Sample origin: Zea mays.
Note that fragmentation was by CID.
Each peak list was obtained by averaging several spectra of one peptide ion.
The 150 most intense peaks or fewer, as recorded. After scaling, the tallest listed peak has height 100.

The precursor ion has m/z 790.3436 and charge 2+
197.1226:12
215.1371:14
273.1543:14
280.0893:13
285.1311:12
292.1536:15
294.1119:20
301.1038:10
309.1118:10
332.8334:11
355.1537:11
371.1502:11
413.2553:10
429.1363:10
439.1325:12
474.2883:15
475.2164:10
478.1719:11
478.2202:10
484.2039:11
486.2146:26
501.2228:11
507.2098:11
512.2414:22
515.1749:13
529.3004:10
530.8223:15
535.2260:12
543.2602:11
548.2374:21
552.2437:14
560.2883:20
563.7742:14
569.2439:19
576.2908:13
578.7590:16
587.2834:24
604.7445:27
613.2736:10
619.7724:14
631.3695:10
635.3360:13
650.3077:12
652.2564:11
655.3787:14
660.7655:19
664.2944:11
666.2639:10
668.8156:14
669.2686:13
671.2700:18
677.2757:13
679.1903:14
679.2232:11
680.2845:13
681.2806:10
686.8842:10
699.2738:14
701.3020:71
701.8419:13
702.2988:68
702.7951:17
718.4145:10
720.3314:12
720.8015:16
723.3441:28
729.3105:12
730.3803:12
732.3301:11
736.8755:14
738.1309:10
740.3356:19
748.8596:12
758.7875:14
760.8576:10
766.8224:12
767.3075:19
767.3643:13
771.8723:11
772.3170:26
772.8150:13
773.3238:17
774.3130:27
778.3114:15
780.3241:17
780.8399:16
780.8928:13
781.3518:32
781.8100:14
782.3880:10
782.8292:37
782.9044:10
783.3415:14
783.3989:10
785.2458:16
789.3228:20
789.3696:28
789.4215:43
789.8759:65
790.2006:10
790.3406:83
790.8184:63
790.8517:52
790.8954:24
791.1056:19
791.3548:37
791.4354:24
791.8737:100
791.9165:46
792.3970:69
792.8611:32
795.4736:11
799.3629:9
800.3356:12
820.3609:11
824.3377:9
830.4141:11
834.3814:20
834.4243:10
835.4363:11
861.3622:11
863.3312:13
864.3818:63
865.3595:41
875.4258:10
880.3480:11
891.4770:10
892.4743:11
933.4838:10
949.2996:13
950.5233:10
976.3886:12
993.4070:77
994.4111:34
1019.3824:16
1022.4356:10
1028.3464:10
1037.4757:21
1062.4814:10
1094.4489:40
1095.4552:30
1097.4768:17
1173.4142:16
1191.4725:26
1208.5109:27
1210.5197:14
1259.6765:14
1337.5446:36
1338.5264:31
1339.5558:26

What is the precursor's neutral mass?
First m/z − 1.00728, then × 2: 1578.673 Da.

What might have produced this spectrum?
EIENTEYN(deam)EFYK
Posterior probability: 0.99

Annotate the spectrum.
a2+ = 215.1371, b4+ = 486.2146, b5-H2O+ = 569.2439, y9++ = 604.7445, y10-NH3++ = 660.7655, y10++ = 669.2686, b6-NH3+ = 699.2738, y5+ = 701.3020, precursor-H2O++ = 781.3518, precursor-NH3++ = 781.8100, precursor++ = 790.3406, precursor++ isotope = 790.8517, precursor++ 2nd isotope = 791.3548, b7-H2O+ = 861.3622, y6+ = 864.3818, b8-H2O+ = 976.3886, y7+ = 993.4070, y7+ isotope = 994.4111, y8+ = 1094.4489, y8+ isotope = 1095.4552, y9-NH3+ = 1191.4725, y9+ = 1208.5109, y10+ = 1337.5446, y10+ isotope = 1338.5264

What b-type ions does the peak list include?
b4.

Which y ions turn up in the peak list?
y5, y6, y7, y8, y9 and y10.

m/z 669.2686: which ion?
At m/z 669.2686 the ion is y10++, which denotes the last 10 residues (ENTEYNEFYK), charge 2+.